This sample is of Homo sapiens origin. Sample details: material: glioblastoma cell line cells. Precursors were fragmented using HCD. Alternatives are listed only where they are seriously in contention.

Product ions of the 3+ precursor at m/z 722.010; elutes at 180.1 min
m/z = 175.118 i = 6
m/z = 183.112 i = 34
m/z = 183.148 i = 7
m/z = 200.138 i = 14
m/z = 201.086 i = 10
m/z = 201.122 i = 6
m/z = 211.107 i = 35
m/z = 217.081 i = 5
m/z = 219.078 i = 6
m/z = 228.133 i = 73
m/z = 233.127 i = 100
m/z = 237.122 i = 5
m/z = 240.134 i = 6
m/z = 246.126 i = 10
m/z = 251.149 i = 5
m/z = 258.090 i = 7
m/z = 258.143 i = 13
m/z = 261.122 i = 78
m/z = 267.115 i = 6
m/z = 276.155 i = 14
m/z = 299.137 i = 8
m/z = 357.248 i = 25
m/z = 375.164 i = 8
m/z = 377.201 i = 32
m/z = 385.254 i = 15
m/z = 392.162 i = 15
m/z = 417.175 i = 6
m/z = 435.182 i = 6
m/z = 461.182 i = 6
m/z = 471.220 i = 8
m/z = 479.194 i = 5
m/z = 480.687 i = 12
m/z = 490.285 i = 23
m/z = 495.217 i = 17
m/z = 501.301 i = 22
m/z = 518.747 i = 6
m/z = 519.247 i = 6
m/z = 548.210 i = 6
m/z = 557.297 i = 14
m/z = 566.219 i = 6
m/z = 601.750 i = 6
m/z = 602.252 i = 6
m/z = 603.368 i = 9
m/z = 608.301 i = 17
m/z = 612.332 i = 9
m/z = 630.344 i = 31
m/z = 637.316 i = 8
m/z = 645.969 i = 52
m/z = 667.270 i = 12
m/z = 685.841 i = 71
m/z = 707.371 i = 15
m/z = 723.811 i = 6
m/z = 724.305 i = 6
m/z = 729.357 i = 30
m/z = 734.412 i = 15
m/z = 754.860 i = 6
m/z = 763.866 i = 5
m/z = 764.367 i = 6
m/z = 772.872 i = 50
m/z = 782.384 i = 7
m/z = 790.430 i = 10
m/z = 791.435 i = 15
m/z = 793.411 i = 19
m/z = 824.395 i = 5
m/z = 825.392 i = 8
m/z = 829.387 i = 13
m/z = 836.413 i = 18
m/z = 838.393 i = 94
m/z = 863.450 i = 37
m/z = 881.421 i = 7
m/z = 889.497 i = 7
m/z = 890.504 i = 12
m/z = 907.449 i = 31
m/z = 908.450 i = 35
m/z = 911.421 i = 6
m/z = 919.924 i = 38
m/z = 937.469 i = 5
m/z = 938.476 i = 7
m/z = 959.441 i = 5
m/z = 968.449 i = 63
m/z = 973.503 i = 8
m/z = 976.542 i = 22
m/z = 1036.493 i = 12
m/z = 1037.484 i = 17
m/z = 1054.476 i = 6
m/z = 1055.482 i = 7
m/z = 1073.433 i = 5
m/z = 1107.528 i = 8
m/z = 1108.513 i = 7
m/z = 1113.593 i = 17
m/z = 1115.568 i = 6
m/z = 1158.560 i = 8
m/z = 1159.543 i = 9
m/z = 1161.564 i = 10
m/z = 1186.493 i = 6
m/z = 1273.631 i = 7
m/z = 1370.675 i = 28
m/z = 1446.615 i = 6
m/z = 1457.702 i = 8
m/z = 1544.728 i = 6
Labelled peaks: 200.138: a2, 211.107: b2-NH3, 219.078: internal MS, 228.133: b2, 233.127: internal PY-CO, 251.149: internal HI, 258.090: internal PC[Carbamidomethyl], 258.143: y2-H2O, 261.122: internal PY, 276.155: y2, 375.164: internal NPY, 377.201: y3, 392.162: internal PYM, 471.220: b4-NH3, 479.194: internal PYMS, 490.285: y4, 557.297: y9 2+, 603.368: y5, 637.316: y10 2+, 645.969: y16 3+, 685.841: y11 2+, 729.357: y12 2+, 734.412: y6, 763.866: y13-H2O 2+, 764.367: y13-H2O 2+ 13C, 772.872: y13 2+, 829.387: y14-H2O 2+, 838.393: y14 2+, 863.450: y7, 919.924: y15 2+, 959.441: y16-H2O 2+, 968.449: y16 2+, 976.542: y8, 1113.593: y9, 1273.631: y10, 1370.675: y11, 1457.702: y12, 1544.728: y13
Best candidate: INPYMSSPC[Carbamidomethyl]HIEMILTEK picked at isotope +1
Est. probability: 90%
Mods: carbamidomethylation on C9
Chemical formula: C94H151N23O29S3
Calculated monoisotopic mass: 2162.0210 Da
Intensity explained: 61%
Protein match: Large ribosomal subunit protein uL22 (RPL17, P18621)
Protein positions: 136-153